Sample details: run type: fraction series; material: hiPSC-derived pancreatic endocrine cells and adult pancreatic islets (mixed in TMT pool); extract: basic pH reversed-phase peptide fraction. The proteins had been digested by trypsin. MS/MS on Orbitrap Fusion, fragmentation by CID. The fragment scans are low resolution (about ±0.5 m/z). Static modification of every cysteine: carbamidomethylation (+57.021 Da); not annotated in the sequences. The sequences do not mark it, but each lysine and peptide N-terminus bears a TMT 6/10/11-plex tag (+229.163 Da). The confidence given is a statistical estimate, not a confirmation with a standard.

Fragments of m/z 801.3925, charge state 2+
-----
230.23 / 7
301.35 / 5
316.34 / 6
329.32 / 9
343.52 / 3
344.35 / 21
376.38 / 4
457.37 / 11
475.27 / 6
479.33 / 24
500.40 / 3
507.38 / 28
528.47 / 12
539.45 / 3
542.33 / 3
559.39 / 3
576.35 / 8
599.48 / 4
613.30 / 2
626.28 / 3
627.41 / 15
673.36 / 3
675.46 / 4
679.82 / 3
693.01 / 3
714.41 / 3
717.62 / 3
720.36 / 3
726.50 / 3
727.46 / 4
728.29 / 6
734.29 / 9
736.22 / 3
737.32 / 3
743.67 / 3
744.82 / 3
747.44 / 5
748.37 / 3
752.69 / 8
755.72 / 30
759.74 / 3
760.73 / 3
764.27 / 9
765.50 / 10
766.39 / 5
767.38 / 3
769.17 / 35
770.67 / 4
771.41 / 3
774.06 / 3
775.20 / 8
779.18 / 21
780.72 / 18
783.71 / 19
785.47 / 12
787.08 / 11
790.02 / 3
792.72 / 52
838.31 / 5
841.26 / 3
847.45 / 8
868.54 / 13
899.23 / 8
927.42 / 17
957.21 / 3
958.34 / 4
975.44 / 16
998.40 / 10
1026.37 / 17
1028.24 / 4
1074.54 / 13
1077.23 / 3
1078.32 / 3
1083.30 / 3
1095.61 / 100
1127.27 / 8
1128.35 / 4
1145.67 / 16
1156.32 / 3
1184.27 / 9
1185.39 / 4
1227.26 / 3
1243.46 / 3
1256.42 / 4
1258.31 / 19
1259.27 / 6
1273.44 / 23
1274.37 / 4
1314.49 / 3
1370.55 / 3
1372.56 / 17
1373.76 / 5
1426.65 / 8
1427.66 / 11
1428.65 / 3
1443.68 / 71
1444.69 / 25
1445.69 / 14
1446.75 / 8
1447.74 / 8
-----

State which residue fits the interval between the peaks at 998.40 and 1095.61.
The step is 97.21; proline (P) has residue mass 97.05 and matches it.

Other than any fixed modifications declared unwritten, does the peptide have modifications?
Negative.

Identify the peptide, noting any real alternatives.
{"NYPCYVTGWGR": "high, 99%"}

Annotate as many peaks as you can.
y4: 475.27
y6 +VT: 675.46
y8 +CY: 998.40
y9 +P: 1095.61
b1 +N: 344.35
b2 +Y: 507.38
b4 +PC: 764.27
b5 +Y: 927.42
b6 +V: 1026.37
b9 +TGW: 1370.55
b10 +G: 1427.66
y4-H2O: 457.37
y5-NH3: 559.39
y6-H2O++: 329.32
b4-NH3: 747.44
a1: 316.34
a2: 479.33
y5 or a3: 576.35
p-H2O++: 792.72
b4-NH3 isotope: 748.37
b10 isotope: 1428.65

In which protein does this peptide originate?
Chymotrypsin-like elastase family member 2A (CELA2A, P08217), residues 152 to 162 (not unique: other genes encoding it, 1).

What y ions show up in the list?
y4, y6, y8 and y9.

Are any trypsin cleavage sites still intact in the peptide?
None.